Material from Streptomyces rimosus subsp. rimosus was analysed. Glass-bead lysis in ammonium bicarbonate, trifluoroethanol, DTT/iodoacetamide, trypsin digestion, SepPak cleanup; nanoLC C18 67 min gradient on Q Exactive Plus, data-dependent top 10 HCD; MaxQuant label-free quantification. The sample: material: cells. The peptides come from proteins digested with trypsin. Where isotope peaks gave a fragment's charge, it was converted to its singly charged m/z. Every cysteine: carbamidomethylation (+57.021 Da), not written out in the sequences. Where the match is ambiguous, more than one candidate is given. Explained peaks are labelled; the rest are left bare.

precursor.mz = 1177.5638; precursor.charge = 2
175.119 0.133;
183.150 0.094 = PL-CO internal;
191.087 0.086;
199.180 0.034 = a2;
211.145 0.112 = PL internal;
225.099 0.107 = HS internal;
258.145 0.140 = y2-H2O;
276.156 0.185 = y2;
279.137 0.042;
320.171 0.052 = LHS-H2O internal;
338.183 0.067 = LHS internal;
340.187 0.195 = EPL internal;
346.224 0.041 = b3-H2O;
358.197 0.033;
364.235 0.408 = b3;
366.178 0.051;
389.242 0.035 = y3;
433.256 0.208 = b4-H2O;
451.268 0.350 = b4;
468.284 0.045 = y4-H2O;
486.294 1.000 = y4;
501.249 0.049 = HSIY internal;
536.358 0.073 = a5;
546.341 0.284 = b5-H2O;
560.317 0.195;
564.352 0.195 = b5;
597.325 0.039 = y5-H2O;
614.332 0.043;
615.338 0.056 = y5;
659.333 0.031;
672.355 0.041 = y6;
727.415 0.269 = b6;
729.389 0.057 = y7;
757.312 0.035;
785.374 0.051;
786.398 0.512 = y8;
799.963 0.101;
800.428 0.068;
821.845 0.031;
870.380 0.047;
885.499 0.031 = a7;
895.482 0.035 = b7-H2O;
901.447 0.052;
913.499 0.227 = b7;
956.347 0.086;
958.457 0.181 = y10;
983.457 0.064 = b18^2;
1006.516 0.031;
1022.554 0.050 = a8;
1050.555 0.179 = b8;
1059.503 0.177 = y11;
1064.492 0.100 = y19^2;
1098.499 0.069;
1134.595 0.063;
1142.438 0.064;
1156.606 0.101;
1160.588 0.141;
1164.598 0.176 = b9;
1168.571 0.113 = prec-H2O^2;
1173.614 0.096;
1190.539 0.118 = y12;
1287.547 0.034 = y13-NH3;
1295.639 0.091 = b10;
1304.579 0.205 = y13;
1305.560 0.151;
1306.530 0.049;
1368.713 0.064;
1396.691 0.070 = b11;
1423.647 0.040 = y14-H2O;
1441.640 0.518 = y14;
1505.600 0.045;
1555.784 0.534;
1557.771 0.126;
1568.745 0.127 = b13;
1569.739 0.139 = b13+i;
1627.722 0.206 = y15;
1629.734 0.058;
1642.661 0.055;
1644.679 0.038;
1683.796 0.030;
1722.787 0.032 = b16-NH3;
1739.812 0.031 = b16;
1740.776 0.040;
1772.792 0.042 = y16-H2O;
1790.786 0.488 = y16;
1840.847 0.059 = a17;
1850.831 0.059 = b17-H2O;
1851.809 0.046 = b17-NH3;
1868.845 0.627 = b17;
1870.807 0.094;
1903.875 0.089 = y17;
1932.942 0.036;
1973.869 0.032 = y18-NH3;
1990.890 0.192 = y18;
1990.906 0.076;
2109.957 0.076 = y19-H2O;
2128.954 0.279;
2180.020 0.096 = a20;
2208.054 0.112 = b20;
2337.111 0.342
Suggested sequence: ILHSIYWHNMTGDGGGEPLEK (prob. 99%)
Theoretical neutral mass: 2353.1161 Da | Bonds covered: 18 of 20 | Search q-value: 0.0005 | Protein: Superoxide dismutase (sodF1, A0ABY3Z643) | Location: 74-94 | Species: Streptomyces rimosus | Measured neutral mass: 2353.113 Da | Cleavage: one end was not made by the enzyme | Residues the ladder does not order: G12-D13